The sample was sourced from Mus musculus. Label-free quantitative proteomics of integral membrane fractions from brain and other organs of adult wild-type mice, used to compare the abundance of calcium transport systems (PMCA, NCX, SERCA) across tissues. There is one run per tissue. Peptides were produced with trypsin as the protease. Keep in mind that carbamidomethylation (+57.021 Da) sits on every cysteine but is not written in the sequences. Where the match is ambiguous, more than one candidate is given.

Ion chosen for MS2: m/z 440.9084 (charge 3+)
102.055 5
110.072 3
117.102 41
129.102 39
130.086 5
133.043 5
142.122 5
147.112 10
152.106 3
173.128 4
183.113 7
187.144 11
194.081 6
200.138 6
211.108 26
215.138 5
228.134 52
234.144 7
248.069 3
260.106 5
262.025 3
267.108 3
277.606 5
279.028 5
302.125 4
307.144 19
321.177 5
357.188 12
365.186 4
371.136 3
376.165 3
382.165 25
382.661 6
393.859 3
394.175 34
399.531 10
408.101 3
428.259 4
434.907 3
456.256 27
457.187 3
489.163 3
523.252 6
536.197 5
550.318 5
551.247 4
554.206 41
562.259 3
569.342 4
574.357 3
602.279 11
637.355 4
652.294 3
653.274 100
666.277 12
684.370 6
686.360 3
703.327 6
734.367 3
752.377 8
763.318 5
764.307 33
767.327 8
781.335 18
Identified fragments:
129.102,y1-H2O+
456.256,b4+
357.188,b3+
147.112,y1+
752.377,y7+
234.144,y2+
684.370,b6+
130.086,y1-NH3+
550.318,y5+
102.055,immonium E
321.177,y3+
569.342,b5+
428.259,a4+
637.355,y6+
434.907,prec-H2O+++
734.367,y7-H2O+
Proposed peptides:
  RAEVLDSTKSSK (confidence 0.90)
Molecular formula: C54H97N17O21 | Precursor error: -0.8 ppm | Matched intensity: 20% | From protein: Cytochrome b-c1 complex subunit Rieske, mitochondrial (Uqcrfs1, Q9CR68) | Location: 93-104 | Precursor neutral mass: 1319.703 Da
Likely interfering peptide: VQVCSCK/2 at m/z 440.70, with b2+ 228.134, y2+ 307.144, y3+ 394.175, y4+ 554.206, y5+ 653.274, y6+ 781.335